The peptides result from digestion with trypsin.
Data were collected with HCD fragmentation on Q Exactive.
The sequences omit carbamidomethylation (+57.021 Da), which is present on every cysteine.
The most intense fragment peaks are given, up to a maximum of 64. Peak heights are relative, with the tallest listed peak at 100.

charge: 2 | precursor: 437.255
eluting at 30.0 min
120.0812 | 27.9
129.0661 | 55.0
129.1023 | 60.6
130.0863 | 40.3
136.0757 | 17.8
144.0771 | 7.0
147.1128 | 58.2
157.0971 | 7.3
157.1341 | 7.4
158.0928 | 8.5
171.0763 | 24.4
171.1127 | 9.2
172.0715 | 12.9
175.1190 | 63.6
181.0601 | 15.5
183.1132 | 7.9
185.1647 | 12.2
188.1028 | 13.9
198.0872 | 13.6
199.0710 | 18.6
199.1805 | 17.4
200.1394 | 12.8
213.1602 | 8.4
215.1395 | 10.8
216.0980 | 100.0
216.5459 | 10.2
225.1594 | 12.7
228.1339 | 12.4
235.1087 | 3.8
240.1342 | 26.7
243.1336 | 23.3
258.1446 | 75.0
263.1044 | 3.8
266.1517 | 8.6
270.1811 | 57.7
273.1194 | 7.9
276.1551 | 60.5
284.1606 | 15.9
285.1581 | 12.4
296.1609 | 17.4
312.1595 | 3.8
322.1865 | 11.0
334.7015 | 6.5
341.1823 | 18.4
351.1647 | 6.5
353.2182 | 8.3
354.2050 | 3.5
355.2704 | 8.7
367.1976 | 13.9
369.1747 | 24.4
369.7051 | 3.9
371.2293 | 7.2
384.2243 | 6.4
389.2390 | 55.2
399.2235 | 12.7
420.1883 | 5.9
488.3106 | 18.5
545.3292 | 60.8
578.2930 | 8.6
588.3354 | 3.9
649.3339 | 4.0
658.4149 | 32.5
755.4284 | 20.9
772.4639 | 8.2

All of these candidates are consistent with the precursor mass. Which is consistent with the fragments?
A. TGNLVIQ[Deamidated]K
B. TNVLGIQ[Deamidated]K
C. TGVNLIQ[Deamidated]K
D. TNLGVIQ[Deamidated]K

Answer: D
Matches among the b and y ions: 6 for A, 6 for B, 5 for C and 8 for D.

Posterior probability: 99%
Ions assigned: {"216.0980": "b2", "258.1446": "y2-H2O", "545.3292": "y5", "129.1023": "y1-H2O", "276.1551": "y2", "147.1128": "y1", "270.1811": "int LGV", "389.2390": "y3", "130.0863": "y1-NH3", "658.4149": "y6", "369.1747": "b4-NH3", "755.4284": "y7-NH3", "199.0710": "b2-NH3", "488.3106": "y4", "188.1028": "a2", "198.0872": "b2-H2O", "399.2235": "int GVIQ[Deamidated]", "285.1581": "int NLG", "772.4639": "y7", "371.2293": "y3-H2O", "384.2243": "int NLGV"}